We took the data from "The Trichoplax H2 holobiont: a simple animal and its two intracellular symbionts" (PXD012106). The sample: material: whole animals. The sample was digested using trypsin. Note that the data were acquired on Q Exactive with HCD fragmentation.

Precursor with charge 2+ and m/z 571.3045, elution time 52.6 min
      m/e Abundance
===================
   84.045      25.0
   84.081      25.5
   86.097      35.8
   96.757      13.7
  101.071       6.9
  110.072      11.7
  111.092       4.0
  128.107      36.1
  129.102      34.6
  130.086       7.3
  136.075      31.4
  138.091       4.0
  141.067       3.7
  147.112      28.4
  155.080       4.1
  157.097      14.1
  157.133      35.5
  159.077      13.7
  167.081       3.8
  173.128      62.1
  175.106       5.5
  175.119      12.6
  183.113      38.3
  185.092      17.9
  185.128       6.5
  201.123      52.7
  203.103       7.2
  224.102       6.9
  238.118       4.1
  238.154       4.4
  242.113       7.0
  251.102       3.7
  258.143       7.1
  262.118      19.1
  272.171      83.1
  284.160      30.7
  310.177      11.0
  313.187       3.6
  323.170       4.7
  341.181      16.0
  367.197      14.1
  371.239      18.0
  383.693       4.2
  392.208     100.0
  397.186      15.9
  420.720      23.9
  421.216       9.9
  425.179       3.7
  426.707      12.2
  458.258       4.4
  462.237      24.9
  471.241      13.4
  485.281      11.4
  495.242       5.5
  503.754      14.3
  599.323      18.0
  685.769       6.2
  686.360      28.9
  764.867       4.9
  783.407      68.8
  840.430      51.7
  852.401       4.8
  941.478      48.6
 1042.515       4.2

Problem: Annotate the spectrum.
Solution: 141.067 = TG-H2O internal, 155.080 = GP internal, 157.097 = PS-CO internal, 159.077 = TG internal, 167.081 = PS-H2O internal, 173.128 = a2, 175.106 = TT-CO internal, 175.119 = y1, 183.113 = b2-H2O, 185.092 = PS internal, 201.123 = b2, 203.103 = TT internal, 224.102 = GPS-H2O internal, 242.113 = GPS internal, 272.171 = y2, 284.160 = b3-H2O, 341.181 = b4-H2O, 371.239 = y3, 383.693 = y7-NH3++, 392.208 = y7++, 420.720 = y8++, 462.237 = y9-H2O++, 471.241 = y9++, 485.281 = y4, 599.323 = y5, 686.360 = y6, 783.407 = y7, 840.430 = y8, 941.478 = y9, 1042.515 = y10

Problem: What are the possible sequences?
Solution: {"VTTGPSNNVPR": "99%"}

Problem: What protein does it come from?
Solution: Uncharacterized protein (TRIADDRAFT_58711, B3S3G3, Trichoplax adhaerens), residues 563 to 573.